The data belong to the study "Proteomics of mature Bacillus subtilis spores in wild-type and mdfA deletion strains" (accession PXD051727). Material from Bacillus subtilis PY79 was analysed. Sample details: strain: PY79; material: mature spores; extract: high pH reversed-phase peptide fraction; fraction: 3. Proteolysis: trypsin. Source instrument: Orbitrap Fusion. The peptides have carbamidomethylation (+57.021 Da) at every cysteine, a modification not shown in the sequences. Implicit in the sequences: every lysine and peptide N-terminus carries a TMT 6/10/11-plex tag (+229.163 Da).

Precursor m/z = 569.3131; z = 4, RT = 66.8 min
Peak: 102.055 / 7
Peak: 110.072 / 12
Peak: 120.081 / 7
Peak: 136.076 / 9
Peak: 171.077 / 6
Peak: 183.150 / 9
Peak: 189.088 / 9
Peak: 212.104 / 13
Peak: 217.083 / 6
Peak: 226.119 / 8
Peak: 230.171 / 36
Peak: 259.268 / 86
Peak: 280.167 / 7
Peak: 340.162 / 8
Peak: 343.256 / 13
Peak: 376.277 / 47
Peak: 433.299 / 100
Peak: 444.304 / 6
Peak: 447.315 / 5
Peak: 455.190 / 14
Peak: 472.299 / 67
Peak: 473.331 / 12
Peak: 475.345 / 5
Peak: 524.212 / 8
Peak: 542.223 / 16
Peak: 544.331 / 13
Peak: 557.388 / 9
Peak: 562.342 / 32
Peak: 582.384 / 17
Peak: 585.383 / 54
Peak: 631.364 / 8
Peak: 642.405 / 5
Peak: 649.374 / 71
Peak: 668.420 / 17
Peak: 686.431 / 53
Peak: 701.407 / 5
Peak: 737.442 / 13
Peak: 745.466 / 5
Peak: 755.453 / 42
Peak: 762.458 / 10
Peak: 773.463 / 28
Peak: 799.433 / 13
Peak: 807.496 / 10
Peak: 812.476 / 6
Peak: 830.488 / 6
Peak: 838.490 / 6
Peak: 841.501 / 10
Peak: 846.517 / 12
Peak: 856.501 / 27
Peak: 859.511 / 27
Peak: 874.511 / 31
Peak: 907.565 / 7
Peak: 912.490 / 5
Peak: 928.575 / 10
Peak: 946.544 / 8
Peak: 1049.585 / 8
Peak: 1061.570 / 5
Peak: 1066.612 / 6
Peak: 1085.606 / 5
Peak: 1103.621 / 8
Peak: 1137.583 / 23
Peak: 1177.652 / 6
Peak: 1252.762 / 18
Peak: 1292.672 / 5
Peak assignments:
- 102.055: immonium E
- 171.077: int TS-H2O
- 189.088: int TS
- 212.104: int PN
- 217.083: int SE
- 230.171: intact tag
- 340.162: int PNQ
- 343.256: b1
- 376.277: y1
- 433.299: y2
- 444.304: a2
- 455.190: int PNQD
- 472.299: b2
- 542.223: int PNQDS
- 544.331: y3-H2O
- 557.388: a3
- 562.342: y3
- 585.383: b3
- 631.364: y4-H2O
- 649.374: y4
- 668.420: b4-H2O
- 686.431: b4
- 745.466: a5
- 755.453: b5-H2O
- 762.458: y5
- 773.463: b5
- 841.501: y6-H2O
- 846.517: a6
- 856.501: b6-H2O
- 859.511: y6
- 874.511: b6
- 946.544: y7
- 1061.570: y8
- 1085.606: b8
Shortlist: {"LEITSTPNQDSPLSEGK": "almost certain"}
PTMs: only the fixed ones; Monoisotopic mass: 2273.2157 Da; Error: +3.4 ppm; Explained intensity: 70%; Backbone bonds with an ion: 15 of 16; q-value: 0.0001; Protein: Superoxide dismutase [Mn] (sodA, P54375); Residues: 141-157